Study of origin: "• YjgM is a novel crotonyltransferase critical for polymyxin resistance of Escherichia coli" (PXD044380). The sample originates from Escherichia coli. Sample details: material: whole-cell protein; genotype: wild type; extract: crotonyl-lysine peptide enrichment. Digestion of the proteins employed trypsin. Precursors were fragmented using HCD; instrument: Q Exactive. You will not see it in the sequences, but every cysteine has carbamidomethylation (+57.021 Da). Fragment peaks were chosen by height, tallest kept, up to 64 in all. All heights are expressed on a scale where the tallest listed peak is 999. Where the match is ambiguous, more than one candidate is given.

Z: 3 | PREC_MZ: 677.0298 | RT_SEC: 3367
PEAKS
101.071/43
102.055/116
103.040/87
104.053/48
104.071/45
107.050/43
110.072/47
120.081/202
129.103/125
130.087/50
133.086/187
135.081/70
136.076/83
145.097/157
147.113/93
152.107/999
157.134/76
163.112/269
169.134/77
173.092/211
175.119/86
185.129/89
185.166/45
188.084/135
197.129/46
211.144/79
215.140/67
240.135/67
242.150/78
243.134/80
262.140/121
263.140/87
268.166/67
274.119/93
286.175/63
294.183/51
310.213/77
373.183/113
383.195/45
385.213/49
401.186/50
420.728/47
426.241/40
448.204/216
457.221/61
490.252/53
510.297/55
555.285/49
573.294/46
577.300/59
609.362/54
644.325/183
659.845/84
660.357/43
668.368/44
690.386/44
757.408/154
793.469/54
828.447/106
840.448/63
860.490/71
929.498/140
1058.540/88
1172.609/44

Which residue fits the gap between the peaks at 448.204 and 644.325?
Gap 196.121: lysine (K) with crotonylation, residue mass 196.121.

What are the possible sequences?
TAIESALTALETALK[Crotonyl]GEDK
P(correct): 99%
Other contenders: none found

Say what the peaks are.
102.055 imm. E
129.103 y_1-H2O
130.087 y_1-NH3
145.097 a_2
147.113 y_1
173.092 b_2
262.140 y_2
268.166 b_3-H2O
286.175 b_3
383.195 internal-K[Crotonyl]GE
448.204 y_4
573.294 b_6
644.325 y_5
668.368 b_7-H2O
757.408 y_6
828.447 y_7
840.448 b_9-H2O
929.498 y_8
1058.540 y_9

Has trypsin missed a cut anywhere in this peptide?
There are none.

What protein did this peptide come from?
Chaperone protein DnaK (dnaK, P0A6Z0), residues 563 to 581.